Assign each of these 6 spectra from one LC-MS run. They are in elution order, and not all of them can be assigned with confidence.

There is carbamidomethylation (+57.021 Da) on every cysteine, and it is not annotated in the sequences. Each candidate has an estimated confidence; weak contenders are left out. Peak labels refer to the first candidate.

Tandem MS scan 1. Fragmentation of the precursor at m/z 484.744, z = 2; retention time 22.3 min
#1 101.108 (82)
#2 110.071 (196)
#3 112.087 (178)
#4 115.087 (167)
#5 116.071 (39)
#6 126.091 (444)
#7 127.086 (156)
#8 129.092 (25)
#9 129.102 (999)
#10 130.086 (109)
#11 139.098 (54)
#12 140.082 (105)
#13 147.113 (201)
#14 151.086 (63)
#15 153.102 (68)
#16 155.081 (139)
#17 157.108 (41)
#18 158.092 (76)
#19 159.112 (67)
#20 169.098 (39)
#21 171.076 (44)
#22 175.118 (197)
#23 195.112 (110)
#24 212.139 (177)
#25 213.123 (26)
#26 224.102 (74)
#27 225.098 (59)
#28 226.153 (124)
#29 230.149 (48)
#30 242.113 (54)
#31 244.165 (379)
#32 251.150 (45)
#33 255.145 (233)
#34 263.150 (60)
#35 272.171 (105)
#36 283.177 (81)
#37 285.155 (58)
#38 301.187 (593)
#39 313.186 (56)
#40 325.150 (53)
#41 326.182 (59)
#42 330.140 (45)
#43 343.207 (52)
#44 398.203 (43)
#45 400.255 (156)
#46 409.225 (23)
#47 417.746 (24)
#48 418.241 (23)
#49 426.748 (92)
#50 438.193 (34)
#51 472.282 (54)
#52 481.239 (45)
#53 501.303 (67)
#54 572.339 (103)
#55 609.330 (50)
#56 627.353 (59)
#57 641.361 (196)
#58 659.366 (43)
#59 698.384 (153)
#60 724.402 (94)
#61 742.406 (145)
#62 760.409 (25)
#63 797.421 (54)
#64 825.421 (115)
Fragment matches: a1 at 101.11 | y1-H2O at 129.10 | y1-NH3 at 130.09 | y1 at 147.11 | b2-H2O at 212.14 | b2-NH3 at 213.12 | y2-H2O at 226.15 | b2 at 230.15 | y2 at 244.17 | y3-H2O at 283.18 | y3 at 301.19 | y4 at 400.26 | y5 at 501.30 | y6 at 572.34 | y7-H3PO4 at 641.36 | b8-H3PO4 at 724.40 | y8-H3PO4 at 742.41
Top candidate: KTS[+79.9663]ATVGPK (confidence 95%)
From protein: Histone H2AX (H2AX, P16104)
Location: 120-128
Neutral mass: 967.473 Da

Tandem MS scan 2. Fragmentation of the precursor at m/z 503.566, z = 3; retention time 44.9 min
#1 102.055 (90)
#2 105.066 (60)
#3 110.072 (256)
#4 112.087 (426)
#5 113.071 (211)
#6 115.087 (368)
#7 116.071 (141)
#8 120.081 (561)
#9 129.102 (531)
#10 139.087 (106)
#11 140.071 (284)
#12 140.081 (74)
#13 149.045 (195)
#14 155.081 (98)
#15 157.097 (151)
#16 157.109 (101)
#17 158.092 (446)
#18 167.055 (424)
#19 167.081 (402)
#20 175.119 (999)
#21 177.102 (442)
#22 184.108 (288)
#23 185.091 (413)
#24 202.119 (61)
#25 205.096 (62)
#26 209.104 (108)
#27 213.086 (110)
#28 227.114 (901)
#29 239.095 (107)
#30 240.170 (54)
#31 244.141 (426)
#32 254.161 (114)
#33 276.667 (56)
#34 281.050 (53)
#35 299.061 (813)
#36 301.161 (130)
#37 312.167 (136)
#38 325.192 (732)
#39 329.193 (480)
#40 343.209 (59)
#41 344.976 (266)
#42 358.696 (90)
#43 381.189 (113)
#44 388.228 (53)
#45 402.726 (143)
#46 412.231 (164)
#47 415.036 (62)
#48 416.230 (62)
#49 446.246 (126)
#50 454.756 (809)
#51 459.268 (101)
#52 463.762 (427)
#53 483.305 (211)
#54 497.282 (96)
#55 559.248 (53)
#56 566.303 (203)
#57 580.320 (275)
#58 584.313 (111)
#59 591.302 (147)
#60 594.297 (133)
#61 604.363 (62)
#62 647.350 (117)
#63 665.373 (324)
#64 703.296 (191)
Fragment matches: imm(R-NH3) at 112.09 | y1-H2O at 157.11 | y1-NH3 at 158.09 | y1 at 175.12 | a2 at 202.12 | b2-NH3 at 213.09 | y3 at 388.23 | y4 at 459.27 | y11-H3PO4++ at 591.30 | y6 at 647.35
Top candidate: QTPRS[+79.9663]PDSTANVR (confidence 70%) / QTPRSPDS[+79.9663]TANVR (confidence 10%) / something else (confidence 20%)
The peaks do not settle the modification site.
Neutral mass: 1507.676 Da

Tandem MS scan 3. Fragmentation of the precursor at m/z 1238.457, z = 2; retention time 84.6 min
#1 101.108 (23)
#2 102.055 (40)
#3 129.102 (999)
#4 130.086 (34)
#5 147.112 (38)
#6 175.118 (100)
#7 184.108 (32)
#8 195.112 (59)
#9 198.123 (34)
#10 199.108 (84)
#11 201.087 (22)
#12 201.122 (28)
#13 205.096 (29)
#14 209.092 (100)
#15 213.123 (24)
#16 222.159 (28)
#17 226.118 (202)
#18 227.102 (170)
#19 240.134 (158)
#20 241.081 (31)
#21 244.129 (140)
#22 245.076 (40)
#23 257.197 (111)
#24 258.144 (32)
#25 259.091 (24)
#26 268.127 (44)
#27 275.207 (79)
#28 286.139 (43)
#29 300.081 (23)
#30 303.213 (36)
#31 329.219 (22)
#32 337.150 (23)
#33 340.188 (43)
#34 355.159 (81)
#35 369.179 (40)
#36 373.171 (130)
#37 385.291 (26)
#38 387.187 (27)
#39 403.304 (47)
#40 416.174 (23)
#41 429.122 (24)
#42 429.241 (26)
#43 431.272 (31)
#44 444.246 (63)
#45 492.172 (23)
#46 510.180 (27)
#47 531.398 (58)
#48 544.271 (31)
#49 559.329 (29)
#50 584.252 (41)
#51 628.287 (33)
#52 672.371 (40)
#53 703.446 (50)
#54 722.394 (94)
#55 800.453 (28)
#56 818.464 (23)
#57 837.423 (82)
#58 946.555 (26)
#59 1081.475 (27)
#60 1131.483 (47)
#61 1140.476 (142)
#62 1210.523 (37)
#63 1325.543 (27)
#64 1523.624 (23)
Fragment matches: a1 at 101.11 | imm(E) at 102.06 | y1 at 175.12 | b2-H2O at 198.12 | b2-NH3 at 199.11 | y2 at 303.21 | b3 at 329.22 | y3 at 431.27 | b4 at 444.25 | y4 at 559.33 | b6-H3PO4 at 628.29 | y5 at 722.39 | y6 at 837.42 | y8 at 1081.48 | y9 at 1210.52 | y10 at 1325.54 | y12-H3PO4 at 1523.62
Top candidate: KSLDS[+79.9663]DES[+79.9663]EDEEDDYQQKR (confidence 99%)
From protein: 28 kDa heat- and acid-stable phosphoprotein (PDAP1, Q13442)
Location: 56-74
Neutral mass: 2474.899 Da

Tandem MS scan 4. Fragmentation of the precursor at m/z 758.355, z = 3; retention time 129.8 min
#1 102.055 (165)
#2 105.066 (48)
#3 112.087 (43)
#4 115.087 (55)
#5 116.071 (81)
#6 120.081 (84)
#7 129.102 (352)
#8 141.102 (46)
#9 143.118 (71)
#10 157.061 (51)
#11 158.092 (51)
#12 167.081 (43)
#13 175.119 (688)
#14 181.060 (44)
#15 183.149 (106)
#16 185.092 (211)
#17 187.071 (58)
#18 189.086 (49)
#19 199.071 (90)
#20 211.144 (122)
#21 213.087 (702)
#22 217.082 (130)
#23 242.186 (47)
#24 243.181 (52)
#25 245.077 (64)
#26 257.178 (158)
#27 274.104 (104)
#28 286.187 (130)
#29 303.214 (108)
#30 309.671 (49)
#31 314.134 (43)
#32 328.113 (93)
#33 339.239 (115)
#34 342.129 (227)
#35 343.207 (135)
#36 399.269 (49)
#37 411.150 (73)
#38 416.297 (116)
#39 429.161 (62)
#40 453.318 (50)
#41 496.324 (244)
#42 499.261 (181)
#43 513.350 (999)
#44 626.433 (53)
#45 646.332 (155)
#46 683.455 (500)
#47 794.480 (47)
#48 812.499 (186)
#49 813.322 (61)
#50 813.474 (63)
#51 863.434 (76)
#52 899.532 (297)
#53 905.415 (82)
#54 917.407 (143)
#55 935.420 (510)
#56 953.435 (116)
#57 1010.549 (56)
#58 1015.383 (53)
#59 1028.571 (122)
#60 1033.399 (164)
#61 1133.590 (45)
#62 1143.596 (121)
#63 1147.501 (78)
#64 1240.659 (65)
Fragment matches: imm(E) at 102.06 | imm(R-NH3) at 112.09 | imm(F) at 120.08 | y1-NH3 at 158.09 | y1 at 175.12 | int(IP-CO) at 183.15 | int(DP-CO) at 185.09 | int(EG) at 187.07 | int(ES-CO) at 189.09 | int(ES-H2O) at 199.07 | int(IP) at 211.14 | int(DP) at 213.09 | int(ES) at 217.08 | int(LK) at 242.19 | int(DE) at 245.08 | y4++ at 257.18 | int(SEG) at 274.10 | y2-NH3 at 286.19 | y2 at 303.21 | int(DPD) at 328.11 | int(PLK) at 339.24 | int(PDE) at 342.13 | b3 at 343.21 | y3-NH3 at 399.27 | y3 at 416.30 | int(PDES) at 429.16 | y4-NH3 at 496.32 | b5-H3PO4 at 499.26 | y4 at 513.35 | y5 at 626.43 | b6-H3PO4 at 646.33 | y6 at 683.46 | y7-H2O at 794.48 | y7 at 812.50 | b7-H2O at 813.32 | y8 at 899.53 | b9-H3PO4 at 935.42 | b9-H2O at 1015.38 | y9 at 1028.57 | b9 at 1033.40 | y10 at 1143.60 | b11-H3PO4 at 1147.50 | y11 at 1240.66
Top candidate: VSRSS[+79.9663]FSSDPDESEGIPLKR (confidence 45%) / VSRS[+79.9663]SFSSDPDESEGIPLKR (confidence 40%) / VS[+79.9663]RSSFSSDPDESEGIPLKR (confidence 5%)
The peaks do not settle the modification site.
From protein: Isoform Short of Proliferation marker protein Ki-67 (MKI67, P46013-2)
Location: 124-143
Neutral mass: 2272.043 Da

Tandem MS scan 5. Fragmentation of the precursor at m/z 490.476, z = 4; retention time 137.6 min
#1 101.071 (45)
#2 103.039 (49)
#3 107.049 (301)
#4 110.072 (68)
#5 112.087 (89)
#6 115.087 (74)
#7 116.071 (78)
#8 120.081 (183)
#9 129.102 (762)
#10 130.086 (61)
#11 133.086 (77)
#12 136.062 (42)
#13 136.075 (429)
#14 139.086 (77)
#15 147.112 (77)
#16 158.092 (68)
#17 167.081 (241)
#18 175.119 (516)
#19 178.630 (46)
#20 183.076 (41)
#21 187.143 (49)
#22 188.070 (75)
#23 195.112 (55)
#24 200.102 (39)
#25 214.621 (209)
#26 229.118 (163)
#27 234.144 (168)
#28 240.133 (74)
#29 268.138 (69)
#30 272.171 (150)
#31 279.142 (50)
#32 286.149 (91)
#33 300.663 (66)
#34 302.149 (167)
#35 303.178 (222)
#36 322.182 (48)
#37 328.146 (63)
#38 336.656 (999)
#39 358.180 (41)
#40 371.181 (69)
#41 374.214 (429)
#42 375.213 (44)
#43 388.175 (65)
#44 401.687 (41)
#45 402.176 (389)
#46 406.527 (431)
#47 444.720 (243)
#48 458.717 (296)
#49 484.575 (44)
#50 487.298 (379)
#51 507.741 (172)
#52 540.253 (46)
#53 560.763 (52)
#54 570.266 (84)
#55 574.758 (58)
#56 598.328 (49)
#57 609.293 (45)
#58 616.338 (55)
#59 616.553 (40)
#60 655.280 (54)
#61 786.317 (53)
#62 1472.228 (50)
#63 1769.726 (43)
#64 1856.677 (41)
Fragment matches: imm(Q) at 101.07 | imm(R-NH3) at 112.09 | imm(Y) at 136.08 | y1-NH3 at 158.09 | y1 at 175.12 | int(AQ) at 200.10 | b3++ at 214.62 | b4++ at 279.14 | y2-NH3 at 286.15 | y2 at 303.18 | b5-NH3++ at 328.15 | b5++ at 336.66 | y3 at 374.21 | b6++ at 402.18 | b7++ at 458.72 | y4 at 487.30 | b8++ at 540.25 | b9-H3PO4++ at 574.76 | y5-H2O at 598.33 | y5 at 616.34 | b5-NH3 at 655.28 | b6-NH3 at 786.32
Top candidate: RRDEDMLYS[+79.9663]PELAQR (confidence 98%)
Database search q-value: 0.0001
From protein: WW domain-binding protein 11 (WBP11, Q9Y2W2)
Location: 229-243
Neutral mass: 1957.875 Da

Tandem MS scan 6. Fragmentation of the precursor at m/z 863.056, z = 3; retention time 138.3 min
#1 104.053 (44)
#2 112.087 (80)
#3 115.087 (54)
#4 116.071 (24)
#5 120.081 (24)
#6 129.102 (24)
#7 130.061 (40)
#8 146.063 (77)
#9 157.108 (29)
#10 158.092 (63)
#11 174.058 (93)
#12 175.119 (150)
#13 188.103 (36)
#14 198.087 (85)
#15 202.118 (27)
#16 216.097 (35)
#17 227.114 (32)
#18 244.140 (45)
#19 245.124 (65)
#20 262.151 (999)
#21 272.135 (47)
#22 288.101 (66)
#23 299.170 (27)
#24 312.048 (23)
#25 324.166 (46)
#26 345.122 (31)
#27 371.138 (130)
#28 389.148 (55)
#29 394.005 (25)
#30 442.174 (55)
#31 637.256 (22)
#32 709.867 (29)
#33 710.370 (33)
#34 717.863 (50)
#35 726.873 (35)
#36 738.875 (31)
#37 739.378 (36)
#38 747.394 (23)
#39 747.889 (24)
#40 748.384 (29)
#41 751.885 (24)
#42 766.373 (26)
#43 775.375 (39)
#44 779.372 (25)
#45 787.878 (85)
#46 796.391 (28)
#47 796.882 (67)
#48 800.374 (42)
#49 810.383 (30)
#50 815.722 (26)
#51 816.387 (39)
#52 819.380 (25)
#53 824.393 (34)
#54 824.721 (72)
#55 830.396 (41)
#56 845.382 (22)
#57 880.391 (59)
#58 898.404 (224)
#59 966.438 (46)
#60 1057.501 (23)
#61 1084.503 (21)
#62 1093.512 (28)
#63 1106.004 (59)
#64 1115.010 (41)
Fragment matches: imm(M) at 104.05 | imm(R-NH3) at 112.09 | imm(F) at 120.08 | a1 at 146.06 | y1-H2O at 157.11 | y1-NH3 at 158.09 | b1 at 174.06 | y1 at 175.12 | int(NT-CO) at 188.10 | int(NT-H2O) at 198.09 | int(NT) at 216.10 | y2-H2O at 244.14 | y2-NH3 at 245.12 | y2 at 262.15 | int(RD) at 272.14 | b2 at 288.10 | b3-H2O at 371.14 | b3 at 389.15 | b4-H2O at 442.17 | b13-H3PO4++ at 738.88 | b13-H3PO4++ isotope at 739.38 | b14-H3PO4++ at 796.39 | y14-H3PO4++ at 796.88 | b7 at 800.37 | p-H3PO4+++ at 830.40 | b14++ at 845.38 | b8-NH3 at 880.39 | y8 at 898.40 | b9-H3PO4 at 966.44
Top candidate: [+42.0106]-MNTAPSRPS[+79.9663]PTRRDPYGFGDSR (confidence 90%) / [+42.0106]-MNTAPSRPSPT[+79.9663]RRDPYGFGDSR (confidence 5%)
The peaks do not settle the modification site.
From protein: Nuclear receptor coactivator 5 (NCOA5, Q9HCD5)
Location: 1-22
Neutral mass: 2586.146 Da

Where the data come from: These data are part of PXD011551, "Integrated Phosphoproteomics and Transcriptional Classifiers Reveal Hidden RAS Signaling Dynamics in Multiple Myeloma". The specimen is from Homo sapiens. Experimental condition: health: multiple myeloma; strain: MM.1S; extract: phosphopeptide enrichment (Fe3+-IMAC). Peptides were produced with trypsin as the protease. Peptides were fragmented with HCD and the spectra were recorded on Q Exactive Plus.